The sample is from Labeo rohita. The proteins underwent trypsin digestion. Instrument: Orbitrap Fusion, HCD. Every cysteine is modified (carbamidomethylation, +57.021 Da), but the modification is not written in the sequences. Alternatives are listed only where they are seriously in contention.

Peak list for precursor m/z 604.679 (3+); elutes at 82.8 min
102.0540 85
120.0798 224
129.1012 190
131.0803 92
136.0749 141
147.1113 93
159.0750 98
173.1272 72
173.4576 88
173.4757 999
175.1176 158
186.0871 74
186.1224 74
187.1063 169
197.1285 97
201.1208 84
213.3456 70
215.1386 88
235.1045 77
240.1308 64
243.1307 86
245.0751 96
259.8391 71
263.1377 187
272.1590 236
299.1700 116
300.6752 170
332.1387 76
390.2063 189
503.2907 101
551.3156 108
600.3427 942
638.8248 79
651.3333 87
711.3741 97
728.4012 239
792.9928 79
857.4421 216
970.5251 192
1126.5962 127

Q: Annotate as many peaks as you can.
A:
- y1, 175.1176
- y4, 390.2063
- y5, 503.2907
- y6, 600.3427
- y6^2, 300.6752
- y7, 728.4012
- y8, 857.4421
- y9, 970.5251
- b2, 159.0750
- b3, 272.1590
- y7-NH3, 711.3741
- a2, 131.0803
- int. TV-CO, 173.1272
- int. LT-H2O, 197.1285
- int. TV, 201.1208
- int. LT, 215.1386
- int. LE, 243.1307
- immonium E, 102.0540

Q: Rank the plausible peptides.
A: SAILTTVGVLEQPLGSAR
Match confidence: 99%

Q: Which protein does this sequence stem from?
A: Serine/threonine-protein phosphatase 6 regulatory subunit 2 (H4Q32_021620, A0ABQ8MRA7), residues 416 to 433; number of other genes with the same peptide: 1.

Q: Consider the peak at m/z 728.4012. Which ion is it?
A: Assignment for m/z 728.4012: y7, i.e. the last 7 residues (QPLGSAR), charge 1+.

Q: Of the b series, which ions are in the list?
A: b2 and b3.